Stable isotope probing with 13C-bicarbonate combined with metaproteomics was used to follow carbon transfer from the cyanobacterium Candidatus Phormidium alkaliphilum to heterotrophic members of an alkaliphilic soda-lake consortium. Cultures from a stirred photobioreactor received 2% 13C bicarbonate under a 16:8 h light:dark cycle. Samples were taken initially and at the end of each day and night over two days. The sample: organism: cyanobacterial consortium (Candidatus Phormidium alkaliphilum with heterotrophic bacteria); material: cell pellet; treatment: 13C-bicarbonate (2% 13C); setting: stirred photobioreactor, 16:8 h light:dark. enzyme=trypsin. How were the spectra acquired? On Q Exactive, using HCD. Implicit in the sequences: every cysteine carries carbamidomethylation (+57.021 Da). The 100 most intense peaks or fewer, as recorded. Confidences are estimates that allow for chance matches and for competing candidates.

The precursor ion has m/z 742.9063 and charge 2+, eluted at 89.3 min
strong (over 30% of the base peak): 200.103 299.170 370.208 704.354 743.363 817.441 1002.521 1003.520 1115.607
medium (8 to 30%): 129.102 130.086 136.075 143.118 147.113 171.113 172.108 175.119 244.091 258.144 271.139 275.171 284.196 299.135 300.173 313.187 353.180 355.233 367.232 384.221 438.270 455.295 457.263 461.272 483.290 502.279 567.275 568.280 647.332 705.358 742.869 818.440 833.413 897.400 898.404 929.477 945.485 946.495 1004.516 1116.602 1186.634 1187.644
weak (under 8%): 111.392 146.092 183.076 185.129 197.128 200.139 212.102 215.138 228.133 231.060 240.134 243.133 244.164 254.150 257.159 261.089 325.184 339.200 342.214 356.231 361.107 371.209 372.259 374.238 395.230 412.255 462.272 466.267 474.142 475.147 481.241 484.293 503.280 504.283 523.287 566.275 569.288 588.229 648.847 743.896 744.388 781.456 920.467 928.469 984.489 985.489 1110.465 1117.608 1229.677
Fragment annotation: 147.11 -> y1 | 275.17 -> y2 | 374.24 -> y3 | 461.27 -> y4 | 647.33 -> y6 | 704.35 -> y7 | 817.44 -> y8 | 1002.52 -> y10 | 1115.61 -> y11 | 1186.63 -> y12 | 171.11 -> b2 | 299.17 -> b3 | 370.21 -> b4 | 483.29 -> b5 | 781.46 -> b8 | 129.10 -> y1-H2O | 130.09 -> y1-NH3 | 257.16 -> y2-H2O | 258.14 -> y2-NH3 | 356.23 -> y3-H2O | 928.47 -> y9-NH3 | 985.49 -> y10-NH3 | 648.85 -> y13-H2O(2+) | 353.18 -> b4-NH3 | 466.27 -> b5-NH3 | 523.29 -> b6-NH3 | 143.12 -> a2 | 342.21 -> a4 | 455.30 -> a5 | 172.11 -> internal AQ-CO | 185.13 -> internal AL | 200.10 -> internal AQ | 200.14 -> internal VQ-CO | 228.13 -> internal VQ | 244.09 -> internal GGE | 271.14 -> internal AQA | 313.19 -> internal QAL | 384.22 -> internal AQAL | 412.26 -> internal LGQI | 300.17 -> b3+i | 371.21 -> b4+i | 462.27 -> y4+i | 484.29 -> b5+i | 705.36 -> y7+i | 818.44 -> y8+i | 1003.52 -> y10+i | 1004.52 -> y10+2i | 1116.60 -> y11+i | 1117.61 -> y11+2i | 1187.64 -> y12+i
Putative peptide: VAQALGQIGGESVQK
P(correct): 0.99
Calculated monoisotopic mass: 1483.7995 Da
Matched intensity: 70%
Backbone bonds with an ion: 11 of 14
Order taken from the database: V1-A2, G6-Q7, G10-E11